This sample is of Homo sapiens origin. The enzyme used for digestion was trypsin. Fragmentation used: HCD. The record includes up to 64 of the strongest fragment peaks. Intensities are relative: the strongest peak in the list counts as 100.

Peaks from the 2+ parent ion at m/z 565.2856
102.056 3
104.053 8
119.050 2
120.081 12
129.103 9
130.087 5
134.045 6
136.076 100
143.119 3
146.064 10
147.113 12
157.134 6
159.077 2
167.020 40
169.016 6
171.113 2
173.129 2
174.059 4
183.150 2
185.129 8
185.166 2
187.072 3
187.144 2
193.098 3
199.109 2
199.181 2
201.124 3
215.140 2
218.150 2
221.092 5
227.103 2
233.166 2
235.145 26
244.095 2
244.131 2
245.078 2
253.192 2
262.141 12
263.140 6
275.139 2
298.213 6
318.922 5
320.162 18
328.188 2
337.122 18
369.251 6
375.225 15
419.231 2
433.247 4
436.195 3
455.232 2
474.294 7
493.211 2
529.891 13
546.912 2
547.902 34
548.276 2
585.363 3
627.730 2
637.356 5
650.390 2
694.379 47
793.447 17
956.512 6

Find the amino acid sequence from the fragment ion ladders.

Precursor m/z = 565.2856, charge = 2+, neutral mass = 1128.557 Da.

y ladder, read from the C-terminal end, beginning with water plus a proton (19.018):
y1 147.113: +128.095 = K
y2 262.141: +115.028 = D
y3 375.225: +113.084 = L/I
y4 474.294: +99.069 = V
y5 637.356: +163.062 = Y
y6 694.379: +57.023 = G
y7 793.447: +99.068 = V
y8 956.512: +163.065 = Y
Final y -> MH+: 173.05 = M with the terminal +42.01

b series, reading in from the N-terminus, initial value a proton (1.007):
b1 174.059: +173.052 = M with the terminal +42.01
b2 337.122: +163.063 = Y
b3 436.195: +99.073 = V
b4 493.211: +57.016 = G

For the matched peptide, [Acetyl]-MYVGYVLDK, the calculated mass is 1128.553 Da. These steps cannot tell L from I.

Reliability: confident, 99%
Assigned peaks: immonium Y = 136.076, y6 = 694.379, internal YV-CO = 235.145, b2 = 337.122, internal YVG = 320.162, y7 = 793.447, y3 = 375.225, y1 = 147.113, y2 = 262.141, a1 = 146.064, y1-H2O = 129.103, immonium M = 104.053, y4 = 474.294, y8 = 956.512, internal YV = 263.140, y1-NH3 = 130.087, internal GY = 221.092, y5 = 637.356, b1 = 174.059, internal GYVL = 433.247, b3 = 436.195, internal GY-CO = 193.098, internal VLD = 328.188, b4 = 493.211, y2-H2O = 244.131, internal VGYV = 419.231